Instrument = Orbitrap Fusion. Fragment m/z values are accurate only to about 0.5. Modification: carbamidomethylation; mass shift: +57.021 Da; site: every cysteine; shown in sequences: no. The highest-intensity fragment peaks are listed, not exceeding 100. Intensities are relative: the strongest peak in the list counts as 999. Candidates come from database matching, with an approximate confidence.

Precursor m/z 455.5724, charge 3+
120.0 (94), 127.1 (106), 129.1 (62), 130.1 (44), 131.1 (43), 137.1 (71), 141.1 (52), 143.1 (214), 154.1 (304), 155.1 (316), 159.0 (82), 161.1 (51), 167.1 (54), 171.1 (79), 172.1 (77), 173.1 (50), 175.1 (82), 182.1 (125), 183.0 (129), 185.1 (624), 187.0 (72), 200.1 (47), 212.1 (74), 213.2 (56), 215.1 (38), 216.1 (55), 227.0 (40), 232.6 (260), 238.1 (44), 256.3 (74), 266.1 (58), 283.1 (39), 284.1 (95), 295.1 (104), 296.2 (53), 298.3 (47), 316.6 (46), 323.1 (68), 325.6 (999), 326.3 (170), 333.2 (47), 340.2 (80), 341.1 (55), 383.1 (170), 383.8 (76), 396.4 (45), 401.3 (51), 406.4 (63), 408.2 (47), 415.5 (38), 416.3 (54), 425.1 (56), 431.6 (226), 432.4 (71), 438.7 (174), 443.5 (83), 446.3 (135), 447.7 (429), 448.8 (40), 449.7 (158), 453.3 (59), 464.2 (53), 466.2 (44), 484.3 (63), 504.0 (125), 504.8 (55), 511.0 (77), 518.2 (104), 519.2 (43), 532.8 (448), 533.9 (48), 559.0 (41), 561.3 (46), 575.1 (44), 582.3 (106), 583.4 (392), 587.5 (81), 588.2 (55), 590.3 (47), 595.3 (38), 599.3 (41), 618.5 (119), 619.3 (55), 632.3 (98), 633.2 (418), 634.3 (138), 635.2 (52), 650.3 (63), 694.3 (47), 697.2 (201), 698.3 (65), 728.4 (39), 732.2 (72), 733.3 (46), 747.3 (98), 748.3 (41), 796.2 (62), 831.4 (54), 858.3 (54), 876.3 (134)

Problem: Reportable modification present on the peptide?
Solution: Yes, the following: a heavy SILAC label on R11 and a heavy SILAC label on R12.

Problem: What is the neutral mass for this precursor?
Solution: Using (m/z − 1.00728) × 3, the mass is 1363.695 Da.

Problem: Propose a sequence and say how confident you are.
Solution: QATGIEDGELR[+10.0083]R[+10.0083] (0.99)

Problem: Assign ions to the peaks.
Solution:
- b2-H2O, 182.1
- b2-NH3, 183.0
- y1, 185.1
- b2, 200.1
- y3++, 232.6
- b3-NH3, 284.1
- y5++, 325.6
- y3-H2O, 446.3
- y7++, 447.7
- prec-H2O+++, 449.7
- y3, 464.2
- y9++, 532.8
- y10++, 583.4
- y5-H2O, 632.3
- y5, 650.3
- b7-H2O, 697.2
- b7-H2O 13C, 698.3

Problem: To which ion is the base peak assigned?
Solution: The ion y5++ accounts for m/z 325.6: the last 5 residues (GELRR), charge 2+.

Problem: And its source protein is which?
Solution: Cullin-4B (CUL4B, Q13620), residues 769 to 780.

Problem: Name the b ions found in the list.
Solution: b2.

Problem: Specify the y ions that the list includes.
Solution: y1, y3, y5, y7, y9 and y10.